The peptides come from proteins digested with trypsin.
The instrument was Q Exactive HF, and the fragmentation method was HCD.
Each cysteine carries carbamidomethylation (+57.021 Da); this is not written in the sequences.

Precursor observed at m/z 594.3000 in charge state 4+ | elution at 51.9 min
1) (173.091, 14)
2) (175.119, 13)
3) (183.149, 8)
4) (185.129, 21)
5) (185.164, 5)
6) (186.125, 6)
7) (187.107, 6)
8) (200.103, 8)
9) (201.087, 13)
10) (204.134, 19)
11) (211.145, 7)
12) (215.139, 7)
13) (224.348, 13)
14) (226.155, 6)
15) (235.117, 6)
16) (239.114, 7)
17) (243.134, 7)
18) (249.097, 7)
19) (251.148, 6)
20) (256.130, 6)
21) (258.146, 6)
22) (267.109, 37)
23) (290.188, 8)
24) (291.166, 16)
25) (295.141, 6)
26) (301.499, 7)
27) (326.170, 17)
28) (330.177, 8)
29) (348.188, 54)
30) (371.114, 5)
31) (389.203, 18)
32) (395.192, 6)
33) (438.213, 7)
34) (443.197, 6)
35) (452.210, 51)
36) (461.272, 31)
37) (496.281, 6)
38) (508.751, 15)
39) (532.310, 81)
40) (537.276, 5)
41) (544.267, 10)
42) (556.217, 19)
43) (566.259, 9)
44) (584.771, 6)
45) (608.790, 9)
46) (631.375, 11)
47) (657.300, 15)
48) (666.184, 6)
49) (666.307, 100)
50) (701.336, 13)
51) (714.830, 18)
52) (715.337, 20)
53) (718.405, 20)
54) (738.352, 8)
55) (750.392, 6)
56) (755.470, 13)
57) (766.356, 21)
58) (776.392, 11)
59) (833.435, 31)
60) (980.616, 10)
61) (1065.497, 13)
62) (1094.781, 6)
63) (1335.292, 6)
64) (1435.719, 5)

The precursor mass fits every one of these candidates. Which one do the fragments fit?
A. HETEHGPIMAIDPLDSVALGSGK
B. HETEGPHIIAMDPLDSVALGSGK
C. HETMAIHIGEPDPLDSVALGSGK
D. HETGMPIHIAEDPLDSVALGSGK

D, sequence HETGMPIHIAEDPLDSVALGSGK. Totals of matched b and y ions: 12 for A, 12 for B, 12 for C and 17 for D.

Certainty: 0.99
Ions assigned:
173.091	int(AE-CO)
183.149	int(PI-CO)
185.129	int(IA)
186.125	y2-H2O
187.107	y2-NH3
201.087	int(AE)
204.134	y2
211.145	int(PI)
239.114	a2
249.097	b2-H2O
251.148	int(IH)
258.146	y6-NH3^2+
267.109	b2
291.166	y3
326.170	int(DPL)
330.177	y4-H2O
348.188	y4
452.210	b8^2+
461.272	y5
508.751	b9^2+
532.310	y6
544.267	b10^2+
556.217	b5
608.790	b11^2+
631.375	y7
657.300	b12-H2O^2+
666.307	b12^2+
714.830	b13^2+
715.337	b13^2+ isotope
718.405	y8
766.356	b7
833.435	y9